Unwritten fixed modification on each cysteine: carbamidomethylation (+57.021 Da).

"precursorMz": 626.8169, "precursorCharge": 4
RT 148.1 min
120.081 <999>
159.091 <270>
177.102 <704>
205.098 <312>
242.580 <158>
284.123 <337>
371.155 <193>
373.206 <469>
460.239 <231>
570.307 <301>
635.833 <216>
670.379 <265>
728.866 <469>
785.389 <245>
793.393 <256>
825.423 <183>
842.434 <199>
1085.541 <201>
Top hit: GFSPADVFVQWMQRGQPLSPEK
Est. probability: 0.90
Also possible: n/a
Modified residues: none
Calculated mass: 2503.2318 Da
Precursor mass error: +2.7 ppm
Bonds covered: 8 of 21
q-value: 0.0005
Source protein: Immunoglobulin heavy constant mu (IGHM, P01871)
Position in protein: 355-376
Protein's organism: Homo sapiens
Measured neutral mass: 2503.238 Da
Order not fixed by the main ion series: G1-F2, S3-F8, V9-Q10, Q13-Q16, P17-L18, P20-K22
Ion assignments: 373.21 y3, 460.24 y4, 670.38 y6, 570.31 y10++, 635.83 y11++, 728.87 y12++, 842.43 y14++, 205.10 b2, 177.10 a2, 284.12 int. PAD, 371.16 int. SPAD, 120.08 imm. F, 159.09 imm. W

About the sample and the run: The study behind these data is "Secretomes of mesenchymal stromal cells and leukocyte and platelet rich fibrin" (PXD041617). Material from Homo sapiens was analysed. The sample: material: L-PRF conditioned medium; extract: conditioned medium, 3 kDa ultrafiltration. Protease for the digest: trypsin. The fragmentation method was HCD, and the measurements were made on LTQ Orbitrap Elite.